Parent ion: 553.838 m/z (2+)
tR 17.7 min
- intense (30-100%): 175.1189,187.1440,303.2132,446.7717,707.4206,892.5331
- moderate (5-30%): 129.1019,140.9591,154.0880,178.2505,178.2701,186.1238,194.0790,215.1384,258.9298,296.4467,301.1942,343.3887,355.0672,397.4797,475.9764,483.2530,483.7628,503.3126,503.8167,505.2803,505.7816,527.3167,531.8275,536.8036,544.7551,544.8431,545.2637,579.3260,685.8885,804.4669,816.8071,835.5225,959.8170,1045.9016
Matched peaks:
mz,ion
175.1189,y1 +R
303.2132,y2 +K
579.3260,y4 +FE
707.4206,y5 +K
835.5225,y6 +K
892.5331,y7 +G
446.7717,y7^2
503.3126,y8^2 +I
215.1384,b2 +TI
804.4669,b7
187.1440,a2
186.1238,internal-GK
503.8167,y8^2 iso1
Call: TIGKKFEKR 99%
Modified residues: none
Calculated mass: 1105.6608 Da
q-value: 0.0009
Species: Homo sapiens
Observed mass: 1105.661 Da
Stretches of unproven order: F6-E7

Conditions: The sample material stems from Homo sapiens. Recorded for this sample: clinical group: acute myeloid leukemia; extract: HLA-bound peptides (immunoprecipitation). The peptides under study were measured in the absence of a protease digestion step. Frag. method: HCD.